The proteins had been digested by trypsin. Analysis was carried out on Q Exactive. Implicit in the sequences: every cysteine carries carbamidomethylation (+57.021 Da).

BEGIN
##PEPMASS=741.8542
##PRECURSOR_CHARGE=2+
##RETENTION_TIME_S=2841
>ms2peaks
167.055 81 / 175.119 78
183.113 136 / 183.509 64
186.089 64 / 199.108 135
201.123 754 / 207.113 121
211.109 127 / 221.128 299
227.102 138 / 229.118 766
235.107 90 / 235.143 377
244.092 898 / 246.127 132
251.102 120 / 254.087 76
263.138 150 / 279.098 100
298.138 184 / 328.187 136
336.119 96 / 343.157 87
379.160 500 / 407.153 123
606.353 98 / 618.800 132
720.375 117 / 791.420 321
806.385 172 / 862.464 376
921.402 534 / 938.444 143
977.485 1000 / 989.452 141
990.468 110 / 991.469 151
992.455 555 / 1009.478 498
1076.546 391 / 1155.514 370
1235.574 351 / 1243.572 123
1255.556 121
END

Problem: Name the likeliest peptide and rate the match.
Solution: AGDYVDAANTSGTIK
Probability: 99%

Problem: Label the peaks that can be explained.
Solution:
244.092 → b3
336.119 → int GDY
379.160 → a4
407.153 → b4
606.353 → y6
720.375 → y7
791.420 → y8
862.464 → y9
977.485 → y10
1076.546 → y11

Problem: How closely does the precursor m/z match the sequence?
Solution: The calculated m/z comes out at 741.8572, for an error of -4.0 ppm.

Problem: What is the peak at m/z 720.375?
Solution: m/z 720.375 is due to y7, that is, the last 7 residues (NTSGTIK), charge 1+.